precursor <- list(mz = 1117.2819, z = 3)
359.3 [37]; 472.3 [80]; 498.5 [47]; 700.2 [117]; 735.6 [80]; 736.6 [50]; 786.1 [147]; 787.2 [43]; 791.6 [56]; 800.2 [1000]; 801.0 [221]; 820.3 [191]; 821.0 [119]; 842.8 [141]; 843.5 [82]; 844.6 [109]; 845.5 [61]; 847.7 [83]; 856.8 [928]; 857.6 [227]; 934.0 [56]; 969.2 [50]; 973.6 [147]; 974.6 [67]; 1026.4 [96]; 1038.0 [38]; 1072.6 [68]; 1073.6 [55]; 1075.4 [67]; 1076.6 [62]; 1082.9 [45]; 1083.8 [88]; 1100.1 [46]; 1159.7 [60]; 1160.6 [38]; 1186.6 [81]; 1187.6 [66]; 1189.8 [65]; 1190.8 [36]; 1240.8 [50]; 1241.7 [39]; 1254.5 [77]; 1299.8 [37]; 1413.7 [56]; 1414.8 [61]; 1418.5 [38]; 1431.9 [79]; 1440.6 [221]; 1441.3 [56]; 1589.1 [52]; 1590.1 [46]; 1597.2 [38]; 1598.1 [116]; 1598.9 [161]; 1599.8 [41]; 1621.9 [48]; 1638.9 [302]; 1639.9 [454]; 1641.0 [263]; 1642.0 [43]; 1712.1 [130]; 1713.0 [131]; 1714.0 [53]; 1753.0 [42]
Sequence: (tmt)-EIPTNK(tmt)QEAEIPGANLNVEGTSTPLLR [confident]
Chemical formula: C140[13C]8H247N37[15N]2O48
Calculated mass: 3348.8295 Da
Cleavages seen: 13 of 26
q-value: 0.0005
Protein match: Transcription termination factor 2 (TTF2, Q9UNY4)
Protein positions: 702-728
Order taken from the database: P3-E8, P12-A14, G20-T23, P24-R27
Peak annotations:
359.3 [37] <b_1>; 472.3 [80] <b_2>; 498.5 [47] <y_4>; 700.2 [117] <b_8++>; 735.6 [80] <b_9++>; 736.6 [50] <unknown>; 786.1 [147] <unknown>; 787.2 [43] <unknown>; 791.6 [56] <unknown>; 800.2 [1000] <b_10++>; 801.0 [221] <unknown>; 820.3 [191] <y_16++>; 821.0 [119] <unknown>; 842.8 [141] <unknown>; 843.5 [82] <unknown>; 844.6 [109] <y_8>; 845.5 [61] <y_8 M+1>; 847.7 [83] <b_11-H2O++>; 856.8 [928] <unknown>; 857.6 [227] <unknown>; 934.0 [56] <unknown>; 969.2 [50] <b_14++>; 973.6 [147] <y_9>; 974.6 [67] <y_9 M+1>; 1026.4 [96] <b_15++>; 1038.0 [38] <unknown>; 1072.6 [68] <y_10>; 1073.6 [55] <unknown>; 1075.4 [67] <unknown>; 1076.6 [62] <unknown>; 1082.9 [45] <b_16++>; 1083.8 [88] <unknown>; 1100.1 [46] <unknown>; 1159.7 [60] <unknown>; 1160.6 [38] <unknown>; 1186.6 [81] <y_11>; 1187.6 [66] <y_11 M+1>; 1189.8 [65] <unknown>; 1190.8 [36] <unknown>; 1240.8 [50] <unknown>; 1241.7 [39] <unknown>; 1254.5 [77] <unknown>; 1299.8 [37] <y_12>; 1413.7 [56] <y_13>; 1414.8 [61] <y_13 M+1>; 1418.5 [38] <unknown>; 1431.9 [79] <unknown>; 1440.6 [221] <unknown>; 1441.3 [56] <unknown>; 1589.1 [52] <unknown>; 1590.1 [46] <unknown>; 1597.2 [38] <unknown>; 1598.1 [116] <unknown>; 1598.9 [161] <b_10>; 1599.8 [41] <b_10 M+1>; 1621.9 [48] <y_16-NH3>; 1638.9 [302] <y_16>; 1639.9 [454] <unknown>; 1641.0 [263] <unknown>; 1642.0 [43] <unknown>; 1712.1 [130] <b_11>; 1713.0 [131] <b_11 M+1>; 1714.0 [53] <unknown>; 1753.0 [42] <unknown>

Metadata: The sample material stems from Homo sapiens. Digestion protease: trypsin. Spectra were recorded on Orbitrap Fusion Lumos using CID fragmentation. MS2 resolution: low (0.5 m/z tolerance).